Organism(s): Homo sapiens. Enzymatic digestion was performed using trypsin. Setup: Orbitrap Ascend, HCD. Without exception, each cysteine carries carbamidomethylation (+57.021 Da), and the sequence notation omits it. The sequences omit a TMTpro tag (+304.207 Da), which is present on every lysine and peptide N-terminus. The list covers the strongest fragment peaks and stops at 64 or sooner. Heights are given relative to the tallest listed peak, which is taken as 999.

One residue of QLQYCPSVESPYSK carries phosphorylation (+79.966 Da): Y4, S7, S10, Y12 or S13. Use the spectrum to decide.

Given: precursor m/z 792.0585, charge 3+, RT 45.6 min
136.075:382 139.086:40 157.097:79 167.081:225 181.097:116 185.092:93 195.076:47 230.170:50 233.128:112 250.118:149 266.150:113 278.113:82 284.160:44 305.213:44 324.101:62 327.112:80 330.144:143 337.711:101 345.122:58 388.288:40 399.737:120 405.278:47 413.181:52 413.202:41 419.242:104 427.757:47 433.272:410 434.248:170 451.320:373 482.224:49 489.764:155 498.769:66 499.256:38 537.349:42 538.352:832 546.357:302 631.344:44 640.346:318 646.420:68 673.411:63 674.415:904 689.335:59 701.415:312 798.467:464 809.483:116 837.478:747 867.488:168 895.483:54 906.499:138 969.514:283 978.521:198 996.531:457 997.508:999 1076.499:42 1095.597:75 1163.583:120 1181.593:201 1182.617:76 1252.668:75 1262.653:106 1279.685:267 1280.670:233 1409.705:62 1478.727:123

The modification resides on S10; written in full, QLQYCPSVES(ph)PYSK. The assignment to S10 agrees with y4++ at 399.737, y3 at 701.415 and y4 at 798.467, while the assignment to Y12 does not. b7 at 1181.593, b8 at 1280.670 and b9 at 1409.705 will fit S10 but will not fit S7. There is a fit between y2 at 538.352, y3 at 701.415 and y4 at 798.467 and S10, and none between y2 at 538.352, y3 at 701.415 and y4 at 798.467 and S13.

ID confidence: 99%
Peak assignments: imm. Y 136.075 | int. PS-CO 157.097 | int. PS-H2O 167.081 | int. PS 185.092 | int. PSV-H2O 266.150 | int. PSV 284.160 | whole tag 305.213 | int. YC 324.101 | int. CPS-H2O 327.112 | int. CPS 345.122 | y4++ 399.737 | a1 405.278 | int. PSVE 413.202 | b1 433.272 | y5-H3PO4++ 434.248 | y1 451.320 | y6-H3PO4++ 498.769 | y2 538.352 | b2 546.357 | y9-H3PO4++ 640.346 | a3 646.420 | b3 674.415 | y9++ 689.335 | y3 701.415 | y4 798.467 | a4 809.483 | b4 837.478 | y5-H3PO4 867.488 | a5 969.514 | y6-H3PO4 996.531 | b5 997.508 | y6-H2O 1076.499 | y7-H3PO4 1095.597 | b7-H2O 1163.583 | b7 1181.593 | a8 1252.668 | b8-H2O 1262.653 | y9-H3PO4 1279.685 | b8 1280.670 | b9 1409.705 | b10-H3PO4 1478.727